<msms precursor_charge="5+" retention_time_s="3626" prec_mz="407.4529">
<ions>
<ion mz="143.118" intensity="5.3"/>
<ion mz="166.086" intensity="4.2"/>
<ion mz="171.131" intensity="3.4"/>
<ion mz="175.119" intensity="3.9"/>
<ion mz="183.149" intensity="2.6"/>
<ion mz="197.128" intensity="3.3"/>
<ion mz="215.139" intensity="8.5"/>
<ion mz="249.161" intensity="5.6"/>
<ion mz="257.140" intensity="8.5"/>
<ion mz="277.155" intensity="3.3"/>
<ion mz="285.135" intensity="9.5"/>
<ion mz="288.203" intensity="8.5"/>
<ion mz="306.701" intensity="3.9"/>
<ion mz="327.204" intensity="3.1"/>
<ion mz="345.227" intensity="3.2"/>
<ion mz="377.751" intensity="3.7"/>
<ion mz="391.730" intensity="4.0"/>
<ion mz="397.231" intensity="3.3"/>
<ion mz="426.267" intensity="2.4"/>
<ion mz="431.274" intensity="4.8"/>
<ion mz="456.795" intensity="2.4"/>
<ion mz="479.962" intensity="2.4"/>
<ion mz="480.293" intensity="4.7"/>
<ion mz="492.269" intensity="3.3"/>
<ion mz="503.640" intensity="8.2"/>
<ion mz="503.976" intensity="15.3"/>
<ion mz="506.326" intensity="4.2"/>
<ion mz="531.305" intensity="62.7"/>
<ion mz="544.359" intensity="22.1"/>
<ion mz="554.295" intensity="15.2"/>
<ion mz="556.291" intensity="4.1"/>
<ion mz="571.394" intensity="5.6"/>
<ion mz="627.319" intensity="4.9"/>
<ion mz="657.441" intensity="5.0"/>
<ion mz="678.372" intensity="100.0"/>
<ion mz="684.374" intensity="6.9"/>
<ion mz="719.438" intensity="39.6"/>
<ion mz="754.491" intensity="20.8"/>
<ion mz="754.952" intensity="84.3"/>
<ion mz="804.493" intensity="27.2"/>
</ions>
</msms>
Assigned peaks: 175.119 y1 +R | 431.274 y4 +KAG | 544.359 y5 +L | 657.441 y6 +I | 754.491 y7 +P | 377.751 y7 2+ | 719.438 y14 2+ | 479.962 y14 3+ | 754.952 y15 2+ +A | 503.640 y15 3+ | 804.493 y16 2+ +V | 327.204 b4 | 143.118 a2
Plausible peptides:
  AVVGVVAGGGRIDKPILKAGR 0.90
Molecular formula: C90H161N29O24 | Calculated mass: 2032.2269 Da | Mass error: +0.6 ppm | Bond coverage: 9 of 20 | Protein's organism: Mus musculus

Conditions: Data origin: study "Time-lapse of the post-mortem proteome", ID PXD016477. Biological source: Mus musculus. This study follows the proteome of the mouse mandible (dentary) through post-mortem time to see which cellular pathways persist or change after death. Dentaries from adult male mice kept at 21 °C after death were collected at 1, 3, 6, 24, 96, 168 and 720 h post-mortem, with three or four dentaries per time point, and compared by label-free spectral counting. Sample details: strain: CBB6F1; material: mandible (dentary); genotype: wild type; treatment: post-mortem at 21 °C; time: 24 h post-mortem. Proteolytic enzyme: trypsin. Acquisition was done on Q Exactive.